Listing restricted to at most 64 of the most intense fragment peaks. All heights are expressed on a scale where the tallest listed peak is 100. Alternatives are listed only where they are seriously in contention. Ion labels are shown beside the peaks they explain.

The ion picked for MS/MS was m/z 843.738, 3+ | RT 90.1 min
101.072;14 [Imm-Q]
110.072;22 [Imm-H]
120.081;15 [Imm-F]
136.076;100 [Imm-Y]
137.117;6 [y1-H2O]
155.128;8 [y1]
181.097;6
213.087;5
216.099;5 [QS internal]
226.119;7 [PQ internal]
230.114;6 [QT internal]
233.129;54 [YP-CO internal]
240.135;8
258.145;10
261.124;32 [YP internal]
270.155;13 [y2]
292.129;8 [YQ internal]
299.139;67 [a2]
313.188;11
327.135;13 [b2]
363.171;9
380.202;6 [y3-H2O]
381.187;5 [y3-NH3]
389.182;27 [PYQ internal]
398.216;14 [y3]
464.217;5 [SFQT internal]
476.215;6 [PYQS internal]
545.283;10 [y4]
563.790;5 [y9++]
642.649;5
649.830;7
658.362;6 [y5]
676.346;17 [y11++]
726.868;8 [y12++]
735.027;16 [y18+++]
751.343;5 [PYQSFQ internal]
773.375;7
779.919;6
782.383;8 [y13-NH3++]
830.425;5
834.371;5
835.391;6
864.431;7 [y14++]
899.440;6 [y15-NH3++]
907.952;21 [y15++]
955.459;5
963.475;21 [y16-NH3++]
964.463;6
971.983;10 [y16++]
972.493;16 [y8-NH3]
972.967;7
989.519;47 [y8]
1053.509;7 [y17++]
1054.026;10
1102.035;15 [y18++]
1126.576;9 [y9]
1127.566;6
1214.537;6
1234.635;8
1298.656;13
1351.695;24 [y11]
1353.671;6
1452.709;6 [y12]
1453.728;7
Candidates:
- YYPYQSFQTPQHPSFLFQDK[Label:13C(6)15N(2)]: almost certain
Chemical formula: C115[13C]6H161N25[15N]2O33 | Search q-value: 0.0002 | Source protein: Galectin-3-binding protein (LGALS3BP, Q08380) | Species: Homo sapiens | Measured neutral mass: 2528.192 Da | Order not fixed by the main ion series: F7-Q8, P10-Q11, P13-F15

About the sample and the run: Taxonomy: Homo sapiens. Sample conditions: strain: SNU-1; material: cells; health: stomach cancer; fraction: fraction 7. Digestion protease: trypsin. Spectra were recorded on Q Exactive using HCD fragmentation.